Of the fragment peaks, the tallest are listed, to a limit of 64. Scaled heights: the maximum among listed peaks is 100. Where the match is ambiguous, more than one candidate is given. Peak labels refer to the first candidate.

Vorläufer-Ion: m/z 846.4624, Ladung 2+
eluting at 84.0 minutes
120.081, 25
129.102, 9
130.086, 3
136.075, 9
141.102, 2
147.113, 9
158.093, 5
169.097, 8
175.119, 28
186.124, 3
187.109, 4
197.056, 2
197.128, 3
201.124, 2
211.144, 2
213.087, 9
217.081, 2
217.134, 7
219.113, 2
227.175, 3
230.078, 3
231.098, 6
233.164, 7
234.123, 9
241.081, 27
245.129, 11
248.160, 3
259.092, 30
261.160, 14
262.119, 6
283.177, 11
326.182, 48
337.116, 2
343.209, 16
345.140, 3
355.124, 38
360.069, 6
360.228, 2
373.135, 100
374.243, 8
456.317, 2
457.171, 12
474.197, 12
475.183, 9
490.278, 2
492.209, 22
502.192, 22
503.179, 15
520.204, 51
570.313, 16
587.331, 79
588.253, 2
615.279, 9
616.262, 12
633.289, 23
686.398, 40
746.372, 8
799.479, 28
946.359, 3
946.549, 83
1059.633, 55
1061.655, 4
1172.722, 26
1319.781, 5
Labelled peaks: 175.119: y1 +R, 343.209: y3 +PA, 490.278: y4 +F, 587.331: y5 +P, 686.398: y6 +V, 799.479: y7 +L, 946.549: y8 +F, 1059.633: y9 +I, 1172.722: y10 +L, 1319.781: y11 +F, 259.092: b2 +[Acetyl]-TD, 373.135: b3 +N, 520.204: b4 +F, 633.289: b5 +L, 746.372: b6 +I, 158.093: y1-NH3, 326.182: y3-NH3, 241.081: b2-H2O, 355.124: b3-H2O, 502.192: b4-H2O, 503.179: b4-NH3, 615.279: b5-H2O, 616.262: b5-NH3, 231.098: a2, 345.140: a3, 492.209: a4, 141.102: internal-PA-CO, 169.097: internal-PA, 197.128: internal-VP, 217.134: internal-PF-CO, 227.175: internal-LI, 230.078: internal-DN, 233.164: internal-FL-CO, 234.123: internal-NF-CO, 245.129: internal-PF, 261.160: internal-FL, 262.119: internal-NF, 360.228: internal-FLV, 374.243: internal-FLI, 120.081: imm. F
Possible identities:
* [Acetyl]-TDNFLIFLVPFPAR | medium

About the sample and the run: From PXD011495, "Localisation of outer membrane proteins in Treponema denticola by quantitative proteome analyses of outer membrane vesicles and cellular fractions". Source organism: Treponema denticola ATCC 35405. Protease: trypsin. Which instrument? Q Exactive.